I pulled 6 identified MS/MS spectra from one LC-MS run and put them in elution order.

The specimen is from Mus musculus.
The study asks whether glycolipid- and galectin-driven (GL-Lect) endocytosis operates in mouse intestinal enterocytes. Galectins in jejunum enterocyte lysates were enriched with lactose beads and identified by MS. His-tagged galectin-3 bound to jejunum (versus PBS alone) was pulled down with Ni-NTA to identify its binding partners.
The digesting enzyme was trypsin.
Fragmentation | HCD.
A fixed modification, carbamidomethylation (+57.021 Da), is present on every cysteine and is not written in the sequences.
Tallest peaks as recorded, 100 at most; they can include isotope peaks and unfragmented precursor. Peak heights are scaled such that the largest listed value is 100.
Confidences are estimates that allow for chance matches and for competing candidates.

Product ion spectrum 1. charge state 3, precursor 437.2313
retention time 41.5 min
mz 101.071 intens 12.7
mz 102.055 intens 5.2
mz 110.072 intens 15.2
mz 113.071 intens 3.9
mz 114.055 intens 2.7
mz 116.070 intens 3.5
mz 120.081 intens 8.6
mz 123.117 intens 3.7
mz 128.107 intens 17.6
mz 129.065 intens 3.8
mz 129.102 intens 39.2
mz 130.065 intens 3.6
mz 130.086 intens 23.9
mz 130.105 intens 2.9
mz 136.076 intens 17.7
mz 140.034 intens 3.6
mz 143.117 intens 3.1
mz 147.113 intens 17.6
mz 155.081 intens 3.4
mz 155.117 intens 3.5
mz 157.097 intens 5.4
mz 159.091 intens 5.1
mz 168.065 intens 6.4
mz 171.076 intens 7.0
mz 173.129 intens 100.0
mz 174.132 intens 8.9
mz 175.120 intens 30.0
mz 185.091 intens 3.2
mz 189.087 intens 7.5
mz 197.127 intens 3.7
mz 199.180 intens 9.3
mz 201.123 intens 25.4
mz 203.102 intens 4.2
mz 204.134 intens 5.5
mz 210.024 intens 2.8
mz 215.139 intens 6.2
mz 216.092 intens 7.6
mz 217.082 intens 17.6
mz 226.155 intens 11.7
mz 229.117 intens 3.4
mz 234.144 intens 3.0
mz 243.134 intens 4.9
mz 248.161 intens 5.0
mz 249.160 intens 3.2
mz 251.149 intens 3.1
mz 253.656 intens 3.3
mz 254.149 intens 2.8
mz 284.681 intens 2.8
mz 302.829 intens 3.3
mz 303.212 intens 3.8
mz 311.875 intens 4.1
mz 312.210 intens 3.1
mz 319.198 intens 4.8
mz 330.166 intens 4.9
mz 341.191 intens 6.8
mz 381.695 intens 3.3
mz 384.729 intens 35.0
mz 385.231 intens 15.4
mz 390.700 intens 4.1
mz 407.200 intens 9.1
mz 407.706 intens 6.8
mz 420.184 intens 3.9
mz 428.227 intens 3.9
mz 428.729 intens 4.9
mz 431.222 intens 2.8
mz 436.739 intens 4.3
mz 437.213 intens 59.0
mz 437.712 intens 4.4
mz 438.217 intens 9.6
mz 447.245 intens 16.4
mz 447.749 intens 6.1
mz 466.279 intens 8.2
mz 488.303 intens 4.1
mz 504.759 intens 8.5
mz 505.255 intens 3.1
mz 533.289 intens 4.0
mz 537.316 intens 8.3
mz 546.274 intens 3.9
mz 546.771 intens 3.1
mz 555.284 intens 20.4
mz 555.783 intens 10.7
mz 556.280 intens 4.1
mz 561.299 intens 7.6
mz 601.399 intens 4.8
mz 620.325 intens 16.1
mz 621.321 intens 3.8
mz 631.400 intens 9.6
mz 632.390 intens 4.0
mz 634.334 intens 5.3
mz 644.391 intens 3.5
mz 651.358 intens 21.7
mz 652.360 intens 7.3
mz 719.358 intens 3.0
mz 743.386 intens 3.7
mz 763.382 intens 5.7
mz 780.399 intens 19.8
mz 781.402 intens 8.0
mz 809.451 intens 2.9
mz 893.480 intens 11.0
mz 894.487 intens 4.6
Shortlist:
1. TVTDLENAYKR 99%
Mass error: +3.6 ppm
Fragment ions:
102.055: E immonium
136.076: Y immonium
173.129: a2
174.132: a2 iso1
175.120: y1
189.087: int TD-CO
201.123: b2
215.139: int LE-CO
217.082: int TD
229.117: int DL
243.134: int LE
303.212: y2
330.166: int TDL
381.695: y6-H2O^2+
390.700: y6^2+
431.222: p-H2O^3+
447.245: y7^2+
447.749: y7^2+ iso1
466.279: y3
504.759: y8^2+
537.316: y4
546.274: y9-H2O^2+
546.771: y9-H2O^2+ iso1
555.284: y9^2+
555.783: y9^2+ iso1
556.280: y9^2+ iso2
634.334: y5-NH3
651.358: y5
652.360: y5 iso1
763.382: y6-NH3
780.399: y6
781.402: y6 iso1
893.480: y7
894.487: y7 iso1

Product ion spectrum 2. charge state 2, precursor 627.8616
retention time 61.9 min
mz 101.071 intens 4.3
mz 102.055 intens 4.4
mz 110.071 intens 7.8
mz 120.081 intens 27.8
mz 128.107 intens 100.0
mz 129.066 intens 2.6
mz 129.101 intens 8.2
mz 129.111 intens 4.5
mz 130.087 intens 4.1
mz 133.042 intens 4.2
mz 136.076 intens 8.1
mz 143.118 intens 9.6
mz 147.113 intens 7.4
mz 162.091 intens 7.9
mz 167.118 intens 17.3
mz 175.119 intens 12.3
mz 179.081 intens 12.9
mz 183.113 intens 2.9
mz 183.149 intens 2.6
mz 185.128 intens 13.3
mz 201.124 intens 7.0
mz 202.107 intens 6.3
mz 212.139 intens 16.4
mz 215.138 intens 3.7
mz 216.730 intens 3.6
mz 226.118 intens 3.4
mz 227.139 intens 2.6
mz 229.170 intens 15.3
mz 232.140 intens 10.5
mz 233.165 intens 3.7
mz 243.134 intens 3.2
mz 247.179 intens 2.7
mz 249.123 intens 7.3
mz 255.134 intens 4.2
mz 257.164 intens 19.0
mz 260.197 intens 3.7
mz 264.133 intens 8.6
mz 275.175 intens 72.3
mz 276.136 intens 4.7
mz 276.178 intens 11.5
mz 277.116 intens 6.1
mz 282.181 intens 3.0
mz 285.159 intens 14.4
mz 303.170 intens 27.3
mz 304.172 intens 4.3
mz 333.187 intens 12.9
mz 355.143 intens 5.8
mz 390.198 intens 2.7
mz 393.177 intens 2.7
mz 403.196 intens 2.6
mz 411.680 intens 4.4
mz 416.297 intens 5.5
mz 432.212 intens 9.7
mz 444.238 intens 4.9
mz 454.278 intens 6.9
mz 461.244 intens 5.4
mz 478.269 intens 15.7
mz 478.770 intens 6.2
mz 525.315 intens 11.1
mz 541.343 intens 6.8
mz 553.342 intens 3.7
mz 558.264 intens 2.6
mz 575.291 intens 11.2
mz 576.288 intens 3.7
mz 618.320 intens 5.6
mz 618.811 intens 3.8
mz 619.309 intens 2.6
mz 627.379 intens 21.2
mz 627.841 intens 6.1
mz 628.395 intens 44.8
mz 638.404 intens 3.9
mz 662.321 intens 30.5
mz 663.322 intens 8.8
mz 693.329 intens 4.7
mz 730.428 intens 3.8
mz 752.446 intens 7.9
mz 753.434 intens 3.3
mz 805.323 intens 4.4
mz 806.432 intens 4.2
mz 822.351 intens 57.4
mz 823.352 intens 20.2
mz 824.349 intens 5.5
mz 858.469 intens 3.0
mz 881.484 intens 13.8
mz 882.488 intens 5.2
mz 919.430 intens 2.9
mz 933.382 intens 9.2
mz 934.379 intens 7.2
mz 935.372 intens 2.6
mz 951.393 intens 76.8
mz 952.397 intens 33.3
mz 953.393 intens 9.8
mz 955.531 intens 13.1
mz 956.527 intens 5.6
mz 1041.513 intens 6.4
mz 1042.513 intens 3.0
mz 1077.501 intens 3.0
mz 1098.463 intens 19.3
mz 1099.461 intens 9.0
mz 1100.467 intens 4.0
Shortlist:
1. ISVPQLQNTVR 90%
Mass error: -0.4 ppm
Fragment ions:
101.071: Q immonium
175.119: y1
183.113: b2-H2O
201.124: b2
257.164: y2-NH3
282.181: b3-H2O
478.269: y8^2+
478.770: y8^2+ iso1
730.428: y6
858.469: y7
955.531: y8
956.527: y8 iso1

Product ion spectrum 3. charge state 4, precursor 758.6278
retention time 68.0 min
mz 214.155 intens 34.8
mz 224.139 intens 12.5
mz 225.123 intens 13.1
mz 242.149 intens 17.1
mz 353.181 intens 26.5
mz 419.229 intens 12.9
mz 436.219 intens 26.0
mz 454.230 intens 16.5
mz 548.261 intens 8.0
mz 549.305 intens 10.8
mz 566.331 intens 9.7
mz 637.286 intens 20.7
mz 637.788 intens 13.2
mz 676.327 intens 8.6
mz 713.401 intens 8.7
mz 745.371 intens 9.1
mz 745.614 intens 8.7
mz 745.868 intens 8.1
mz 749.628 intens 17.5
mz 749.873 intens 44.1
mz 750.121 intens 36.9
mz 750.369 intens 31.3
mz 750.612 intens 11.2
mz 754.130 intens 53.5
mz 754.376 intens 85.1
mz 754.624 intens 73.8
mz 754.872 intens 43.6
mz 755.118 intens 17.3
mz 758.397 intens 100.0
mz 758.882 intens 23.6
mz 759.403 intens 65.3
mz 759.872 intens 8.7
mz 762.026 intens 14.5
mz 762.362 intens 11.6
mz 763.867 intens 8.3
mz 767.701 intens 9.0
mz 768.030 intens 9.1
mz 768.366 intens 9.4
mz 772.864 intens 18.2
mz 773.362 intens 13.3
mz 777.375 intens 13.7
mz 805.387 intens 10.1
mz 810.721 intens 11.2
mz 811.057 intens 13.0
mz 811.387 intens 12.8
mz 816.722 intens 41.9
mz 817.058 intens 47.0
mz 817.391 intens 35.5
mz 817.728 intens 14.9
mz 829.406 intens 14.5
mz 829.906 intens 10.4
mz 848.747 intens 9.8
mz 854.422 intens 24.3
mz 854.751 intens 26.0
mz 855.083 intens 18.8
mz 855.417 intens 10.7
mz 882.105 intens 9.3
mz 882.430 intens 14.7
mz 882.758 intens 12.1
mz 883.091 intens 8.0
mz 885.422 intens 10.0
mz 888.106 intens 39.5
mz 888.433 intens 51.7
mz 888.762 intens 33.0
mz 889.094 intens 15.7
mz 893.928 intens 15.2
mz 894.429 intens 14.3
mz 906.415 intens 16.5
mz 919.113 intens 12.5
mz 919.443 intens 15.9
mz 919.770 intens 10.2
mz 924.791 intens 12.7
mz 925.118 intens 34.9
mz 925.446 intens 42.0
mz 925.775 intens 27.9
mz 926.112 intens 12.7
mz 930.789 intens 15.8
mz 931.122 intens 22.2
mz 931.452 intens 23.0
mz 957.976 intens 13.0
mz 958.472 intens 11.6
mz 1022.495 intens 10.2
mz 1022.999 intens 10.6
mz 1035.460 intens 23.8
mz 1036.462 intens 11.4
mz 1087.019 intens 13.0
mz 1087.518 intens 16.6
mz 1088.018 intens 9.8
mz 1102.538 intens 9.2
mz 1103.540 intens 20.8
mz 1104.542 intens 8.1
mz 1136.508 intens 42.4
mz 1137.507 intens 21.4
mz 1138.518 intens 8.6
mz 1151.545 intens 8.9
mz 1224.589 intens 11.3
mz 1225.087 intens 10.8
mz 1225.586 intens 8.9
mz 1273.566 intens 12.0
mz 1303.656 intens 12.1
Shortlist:
1. QLQTLFQEEKELGTLHTEETQEGSQK 99%
Mass error: +1.3 ppm
Fragment ions:
214.155: a2
224.139: b2-H2O
225.123: b2-NH3
242.149: b2
353.181: b3-NH3
419.229: y4
454.230: b4-NH3
548.261: y5
566.331: b5-H2O
637.286: y11^2+
637.788: y11^2+ iso1
676.327: y6
713.401: b6-H2O
754.130: p-H2O^4+
754.376: p-NH3^4+
754.624: p-NH3^4+ iso1
754.872: p-NH3^4+ iso2
755.118: p-NH3^4+ iso3
763.867: y14-H2O^2+
767.701: y20^3+
768.030: y20^3+ iso1
768.366: y20^3+ iso2
772.864: y14^2+
773.362: y14^2+ iso1
777.375: y7
816.722: y21^3+
817.058: y21^3+ iso1
817.391: y21^3+ iso2
817.728: y21^3+ iso3
829.406: y15^2+
829.906: y15^2+ iso1
854.422: y22^3+
854.751: y22^3+ iso1
855.083: y22^3+ iso2
855.417: y22^3+ iso3
885.422: y16-NH3^2+
888.106: y23^3+
888.433: y23^3+ iso1
888.762: y23^3+ iso2
889.094: y23^3+ iso3
893.928: y16^2+
894.429: y16^2+ iso1
906.415: y8
930.789: y24^3+
931.122: y24^3+ iso1
931.452: y24^3+ iso2
957.976: y17^2+
958.472: y17^2+ iso1
1022.495: y18^2+
1022.999: y18^2+ iso1
1035.460: y9
1036.462: y9 iso1
1087.019: y19^2+
1087.518: y19^2+ iso1
1088.018: y19^2+ iso2
1136.508: y10
1137.507: y10 iso1
1138.518: y10 iso2
1224.589: y21^2+
1225.087: y21^2+ iso1
1225.586: y21^2+ iso2
1273.566: y11

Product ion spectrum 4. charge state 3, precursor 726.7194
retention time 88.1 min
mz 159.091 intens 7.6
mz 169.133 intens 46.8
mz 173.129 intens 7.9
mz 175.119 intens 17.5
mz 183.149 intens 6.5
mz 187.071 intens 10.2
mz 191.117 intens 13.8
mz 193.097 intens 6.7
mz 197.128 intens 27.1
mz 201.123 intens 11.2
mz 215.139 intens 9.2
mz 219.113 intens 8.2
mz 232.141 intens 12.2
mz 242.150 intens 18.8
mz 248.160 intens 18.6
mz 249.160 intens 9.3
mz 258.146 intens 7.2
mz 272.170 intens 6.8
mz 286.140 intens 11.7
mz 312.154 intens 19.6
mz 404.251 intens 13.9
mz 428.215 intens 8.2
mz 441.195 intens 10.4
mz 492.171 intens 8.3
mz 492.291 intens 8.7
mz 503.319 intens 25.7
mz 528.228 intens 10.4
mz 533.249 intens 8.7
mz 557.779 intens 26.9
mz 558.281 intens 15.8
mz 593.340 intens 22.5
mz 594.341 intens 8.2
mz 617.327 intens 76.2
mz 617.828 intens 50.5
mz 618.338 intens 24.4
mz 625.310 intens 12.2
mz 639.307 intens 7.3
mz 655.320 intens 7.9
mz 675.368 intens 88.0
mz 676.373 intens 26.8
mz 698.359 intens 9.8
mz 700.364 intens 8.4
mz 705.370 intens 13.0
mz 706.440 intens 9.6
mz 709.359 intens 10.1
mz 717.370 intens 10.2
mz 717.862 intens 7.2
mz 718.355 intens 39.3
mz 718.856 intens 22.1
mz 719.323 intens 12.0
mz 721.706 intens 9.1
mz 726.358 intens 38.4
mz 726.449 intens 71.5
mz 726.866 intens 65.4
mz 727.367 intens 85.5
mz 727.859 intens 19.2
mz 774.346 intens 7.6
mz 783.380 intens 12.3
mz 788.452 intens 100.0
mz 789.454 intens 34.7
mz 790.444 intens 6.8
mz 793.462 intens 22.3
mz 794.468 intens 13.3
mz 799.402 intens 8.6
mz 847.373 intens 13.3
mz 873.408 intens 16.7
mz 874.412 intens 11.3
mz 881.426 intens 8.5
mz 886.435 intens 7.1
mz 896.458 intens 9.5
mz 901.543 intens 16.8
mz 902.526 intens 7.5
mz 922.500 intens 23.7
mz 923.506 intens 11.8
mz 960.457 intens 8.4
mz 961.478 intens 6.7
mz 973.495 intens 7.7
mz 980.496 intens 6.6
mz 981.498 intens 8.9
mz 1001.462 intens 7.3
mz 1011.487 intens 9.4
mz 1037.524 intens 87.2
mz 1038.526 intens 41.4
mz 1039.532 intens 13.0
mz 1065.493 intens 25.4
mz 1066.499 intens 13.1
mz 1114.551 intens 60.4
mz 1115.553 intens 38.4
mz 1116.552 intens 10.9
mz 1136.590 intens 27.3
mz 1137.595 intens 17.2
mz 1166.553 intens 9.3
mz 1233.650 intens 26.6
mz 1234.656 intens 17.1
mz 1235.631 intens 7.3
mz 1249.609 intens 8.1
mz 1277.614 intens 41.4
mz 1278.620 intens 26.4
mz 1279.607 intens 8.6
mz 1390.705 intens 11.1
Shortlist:
1. IQVGHYTSLDYIIGDVGVTK 99%
Mass error: -0.2 ppm
Fragment ions:
242.150: b2
248.160: y2
258.146: int GVT
286.140: int IGD
404.251: y4
503.319: y5
557.779: b10^2+
558.281: b10^2+ iso1
618.338: y6
639.307: b11^2+
675.368: y7
676.373: y7 iso1
698.359: b6
788.452: y8
789.454: y8 iso1
799.402: b7
886.435: b8
901.543: y9
981.498: b9-H2O
1114.551: b10
1115.553: b10 iso1
1116.552: b10 iso2
1277.614: b11
1278.620: b11 iso1
1390.705: b12

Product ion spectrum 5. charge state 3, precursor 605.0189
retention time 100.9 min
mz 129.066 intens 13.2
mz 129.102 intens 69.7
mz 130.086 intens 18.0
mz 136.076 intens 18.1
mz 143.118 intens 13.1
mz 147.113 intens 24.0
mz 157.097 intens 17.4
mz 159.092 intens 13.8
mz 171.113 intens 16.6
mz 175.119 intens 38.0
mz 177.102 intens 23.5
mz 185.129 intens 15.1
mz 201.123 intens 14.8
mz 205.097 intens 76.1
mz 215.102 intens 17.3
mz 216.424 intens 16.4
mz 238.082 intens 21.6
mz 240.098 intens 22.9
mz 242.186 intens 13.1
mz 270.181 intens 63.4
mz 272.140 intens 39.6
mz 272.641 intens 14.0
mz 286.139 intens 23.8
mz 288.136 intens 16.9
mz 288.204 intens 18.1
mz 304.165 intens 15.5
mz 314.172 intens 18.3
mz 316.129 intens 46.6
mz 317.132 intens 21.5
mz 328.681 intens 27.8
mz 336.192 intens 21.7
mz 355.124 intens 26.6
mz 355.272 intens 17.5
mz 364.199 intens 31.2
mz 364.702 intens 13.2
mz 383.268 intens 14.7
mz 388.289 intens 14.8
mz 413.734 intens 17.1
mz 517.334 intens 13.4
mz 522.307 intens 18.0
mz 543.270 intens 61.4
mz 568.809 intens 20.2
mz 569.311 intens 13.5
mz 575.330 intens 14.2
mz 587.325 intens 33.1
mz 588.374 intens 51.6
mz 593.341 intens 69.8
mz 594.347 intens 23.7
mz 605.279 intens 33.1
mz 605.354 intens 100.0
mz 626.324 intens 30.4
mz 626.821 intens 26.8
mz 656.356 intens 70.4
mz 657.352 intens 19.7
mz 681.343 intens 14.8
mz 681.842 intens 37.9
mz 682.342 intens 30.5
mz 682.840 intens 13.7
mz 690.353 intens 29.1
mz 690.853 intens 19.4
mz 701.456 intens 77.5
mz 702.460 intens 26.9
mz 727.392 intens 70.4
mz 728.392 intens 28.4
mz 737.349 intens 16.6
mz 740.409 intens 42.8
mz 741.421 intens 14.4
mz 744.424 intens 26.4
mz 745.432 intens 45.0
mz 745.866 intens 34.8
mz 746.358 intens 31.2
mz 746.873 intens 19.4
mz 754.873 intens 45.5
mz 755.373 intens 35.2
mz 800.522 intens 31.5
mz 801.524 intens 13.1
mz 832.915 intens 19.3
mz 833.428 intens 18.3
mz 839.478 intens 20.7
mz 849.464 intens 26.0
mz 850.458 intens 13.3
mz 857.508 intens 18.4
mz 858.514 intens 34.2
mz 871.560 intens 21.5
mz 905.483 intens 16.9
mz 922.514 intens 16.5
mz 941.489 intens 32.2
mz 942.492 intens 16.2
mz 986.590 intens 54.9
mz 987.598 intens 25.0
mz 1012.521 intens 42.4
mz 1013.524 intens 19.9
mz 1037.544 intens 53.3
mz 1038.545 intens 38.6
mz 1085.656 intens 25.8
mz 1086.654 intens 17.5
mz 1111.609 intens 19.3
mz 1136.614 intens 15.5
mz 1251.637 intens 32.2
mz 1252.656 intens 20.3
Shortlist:
1. (+42.01)-ATALSGLAVRLSRSAAAR 90%
Mass error: +1.0 ppm
Fragment ions:
175.119: y1
215.102: b2
286.139: b3
543.270: b6
656.356: b7
727.392: b8
728.392: b8 iso1
740.409: b15-NH3^2+

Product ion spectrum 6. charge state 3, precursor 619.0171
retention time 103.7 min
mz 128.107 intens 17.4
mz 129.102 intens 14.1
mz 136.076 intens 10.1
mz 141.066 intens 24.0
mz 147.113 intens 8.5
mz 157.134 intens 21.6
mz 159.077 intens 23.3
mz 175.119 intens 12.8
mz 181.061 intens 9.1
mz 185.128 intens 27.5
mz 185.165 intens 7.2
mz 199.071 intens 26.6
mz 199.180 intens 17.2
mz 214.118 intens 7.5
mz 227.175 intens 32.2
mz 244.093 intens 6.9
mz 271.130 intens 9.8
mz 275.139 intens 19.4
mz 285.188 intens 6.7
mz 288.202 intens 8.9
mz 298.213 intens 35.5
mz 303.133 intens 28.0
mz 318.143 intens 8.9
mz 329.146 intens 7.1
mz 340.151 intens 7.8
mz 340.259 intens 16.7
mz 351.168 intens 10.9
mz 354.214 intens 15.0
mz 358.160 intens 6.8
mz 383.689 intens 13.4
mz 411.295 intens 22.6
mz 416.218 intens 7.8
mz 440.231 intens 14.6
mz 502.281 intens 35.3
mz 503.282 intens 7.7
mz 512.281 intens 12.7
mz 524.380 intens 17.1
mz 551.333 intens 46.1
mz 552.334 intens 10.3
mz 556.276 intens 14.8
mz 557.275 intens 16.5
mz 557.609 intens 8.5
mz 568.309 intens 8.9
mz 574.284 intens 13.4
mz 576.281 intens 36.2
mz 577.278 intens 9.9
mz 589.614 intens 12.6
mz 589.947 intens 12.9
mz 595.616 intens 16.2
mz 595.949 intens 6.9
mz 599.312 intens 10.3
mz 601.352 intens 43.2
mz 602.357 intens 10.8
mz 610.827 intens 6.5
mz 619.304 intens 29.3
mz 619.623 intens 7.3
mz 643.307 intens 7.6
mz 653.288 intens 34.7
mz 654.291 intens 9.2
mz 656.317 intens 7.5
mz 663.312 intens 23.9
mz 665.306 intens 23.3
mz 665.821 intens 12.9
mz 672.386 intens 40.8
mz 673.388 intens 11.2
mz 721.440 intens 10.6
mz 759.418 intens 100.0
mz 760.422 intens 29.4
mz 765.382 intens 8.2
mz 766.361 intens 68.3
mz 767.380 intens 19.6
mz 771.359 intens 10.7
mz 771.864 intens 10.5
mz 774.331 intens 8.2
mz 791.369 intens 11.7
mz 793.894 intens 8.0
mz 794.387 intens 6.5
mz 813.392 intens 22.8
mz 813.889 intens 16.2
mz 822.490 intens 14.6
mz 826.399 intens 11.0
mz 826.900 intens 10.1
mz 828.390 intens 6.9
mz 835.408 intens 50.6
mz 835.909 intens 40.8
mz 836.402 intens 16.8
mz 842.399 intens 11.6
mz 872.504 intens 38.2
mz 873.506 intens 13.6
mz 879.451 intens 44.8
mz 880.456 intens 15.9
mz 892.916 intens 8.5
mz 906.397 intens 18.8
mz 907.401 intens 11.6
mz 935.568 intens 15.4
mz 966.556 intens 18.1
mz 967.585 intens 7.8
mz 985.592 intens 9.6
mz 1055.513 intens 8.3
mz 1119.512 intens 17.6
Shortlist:
1. ALLLLLVGGVDQSPQGM(+15.99)K 99%
Mass error: +0.5 ppm
Fragment ions:
129.102: y1-H2O
147.113: y1
157.134: a2
185.128: b2
298.213: b3
351.168: y3
411.295: b4
512.281: y5-CH4SO
524.380: b5
576.281: y5
599.312: y6-CH4SO
663.312: y6
791.369: y7
842.399: y8-CH4SO
906.397: y8
907.401: y8 iso1
1055.513: y11-CH4SO
1119.512: y11